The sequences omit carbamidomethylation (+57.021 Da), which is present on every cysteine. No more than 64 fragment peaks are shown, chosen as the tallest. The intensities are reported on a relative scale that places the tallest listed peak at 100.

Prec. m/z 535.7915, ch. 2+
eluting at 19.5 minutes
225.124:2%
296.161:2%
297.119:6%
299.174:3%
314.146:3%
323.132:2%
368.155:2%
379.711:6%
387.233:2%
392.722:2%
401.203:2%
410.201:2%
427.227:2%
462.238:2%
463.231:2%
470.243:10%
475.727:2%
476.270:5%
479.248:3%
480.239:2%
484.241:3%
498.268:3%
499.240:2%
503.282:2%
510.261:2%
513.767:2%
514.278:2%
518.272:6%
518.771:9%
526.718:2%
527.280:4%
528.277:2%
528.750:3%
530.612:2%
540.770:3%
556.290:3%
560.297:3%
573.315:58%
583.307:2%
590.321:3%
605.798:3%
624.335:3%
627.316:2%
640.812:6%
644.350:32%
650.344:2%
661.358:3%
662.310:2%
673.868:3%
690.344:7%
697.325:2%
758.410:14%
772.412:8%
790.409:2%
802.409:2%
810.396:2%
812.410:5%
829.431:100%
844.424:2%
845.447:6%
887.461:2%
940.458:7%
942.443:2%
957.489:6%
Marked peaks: b2-NH3 225.124, b3 299.174, internal QGQ 314.146, b4-NH3 410.201, b4 427.227, y4 476.270, y9++ 479.248, b5 498.268, p-NH3++ 527.280, y5-NH3 556.290, y5 573.315, y6-NH3 627.316, y6 644.350, y7 772.412, y8-NH3 812.410, y8 829.431, y9-NH3 940.458, y9 957.489
Top hit: LQGQAPGMLR, very strong, 99%
Modified residues: none
Chemical formula: C45H79N15O13S
Mass error: -1.7 ppm
Share of listed intensity explained: 62%
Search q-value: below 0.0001
Precursor neutral mass: 1069.568 Da

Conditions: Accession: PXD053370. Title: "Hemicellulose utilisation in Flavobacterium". Organism of origin: Flavobacterium sp. F52. Proteolysis was carried out with trypsin. The instrument used was Orbitrap Fusion.